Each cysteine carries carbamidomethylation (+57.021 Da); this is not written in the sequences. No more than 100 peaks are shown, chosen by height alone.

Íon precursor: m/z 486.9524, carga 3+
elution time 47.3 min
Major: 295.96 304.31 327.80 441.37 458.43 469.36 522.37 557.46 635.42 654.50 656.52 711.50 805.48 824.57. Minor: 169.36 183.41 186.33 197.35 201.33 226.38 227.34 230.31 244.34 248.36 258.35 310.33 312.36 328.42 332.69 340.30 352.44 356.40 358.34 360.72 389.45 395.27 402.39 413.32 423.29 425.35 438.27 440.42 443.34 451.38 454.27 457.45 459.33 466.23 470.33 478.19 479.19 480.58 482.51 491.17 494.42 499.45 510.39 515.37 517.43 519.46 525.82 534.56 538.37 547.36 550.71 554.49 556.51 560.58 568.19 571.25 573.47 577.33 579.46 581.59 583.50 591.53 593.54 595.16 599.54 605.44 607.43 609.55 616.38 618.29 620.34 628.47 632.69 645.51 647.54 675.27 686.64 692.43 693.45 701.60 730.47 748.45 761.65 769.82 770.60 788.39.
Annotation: 458.43 [y4], 557.46 [y5], 654.50 [y6], 711.50 [y7], 356.40 [y7^2], 824.57 [y8], 469.36 [y9^2], 573.47 [y11^2], 701.60 [y13^2], 451.38 [b4], 226.38 [b4^2], 522.37 [b5], 635.42 [b6], 748.45 [b7], 805.48 [b8], 441.37 [y4-NH3], 730.47 [b7-H2O], 459.33 [y4 M+1]
Interpretation: GQQHAILGPVPLTK [firm]
PTMs: none; Molecular formula: C66H111N19O18; Theoretical neutral mass: 1457.8354 Da; Precursor mass error: -0.1 ppm; Cleavages seen: 9 of 13; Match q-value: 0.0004; Taxon: Pogona vitticeps; Precursor neutral mass: 1457.835 Da; Residues whose order the peaks leave open: P11-K14

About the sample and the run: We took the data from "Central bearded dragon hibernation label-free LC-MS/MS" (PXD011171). organism=Pogona vitticeps. Proteins were cut into peptides with trypsin. Recorded on Orbitrap Fusion Lumos. Fragment masses are of low resolution, good to about 0.5 m/z.